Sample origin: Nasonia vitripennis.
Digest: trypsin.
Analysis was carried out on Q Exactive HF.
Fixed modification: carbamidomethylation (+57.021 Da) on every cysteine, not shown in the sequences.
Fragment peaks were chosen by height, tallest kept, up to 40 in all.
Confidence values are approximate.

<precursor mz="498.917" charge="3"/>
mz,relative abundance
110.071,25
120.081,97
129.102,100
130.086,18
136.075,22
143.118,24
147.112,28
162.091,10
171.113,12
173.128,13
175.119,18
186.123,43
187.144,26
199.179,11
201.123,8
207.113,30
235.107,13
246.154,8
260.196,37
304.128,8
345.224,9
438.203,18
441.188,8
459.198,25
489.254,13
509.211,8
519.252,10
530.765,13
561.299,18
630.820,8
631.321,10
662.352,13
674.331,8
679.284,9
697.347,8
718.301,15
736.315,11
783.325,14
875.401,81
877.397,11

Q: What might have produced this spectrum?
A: FSSIGKPVCGSEAR
Conf.: 99%
Also possible: none in contention

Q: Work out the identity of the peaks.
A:
- immonium F, 120.081
- y1, 175.119
- a2, 207.113
- b2, 235.107
- y2, 246.154
- b3-18, 304.128
- y8^2, 438.203
- y5, 519.252
- y10^2, 530.765
- y12^2, 630.820
- y12^2 iso1, 631.321
- y13^2, 674.331
- y6, 679.284
- y8, 875.401

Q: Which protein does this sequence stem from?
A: Luciferin 4-monooxygenase (A0A7M7IRQ6), residues 402 to 415.

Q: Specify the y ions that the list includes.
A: y1, y2, y5, y6, y8, y10, y12 and y13.

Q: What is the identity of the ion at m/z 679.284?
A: m/z 679.284 corresponds to y6, i.e. the last 6 residues (CGSEAR), charge 1+.

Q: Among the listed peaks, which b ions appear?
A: b2.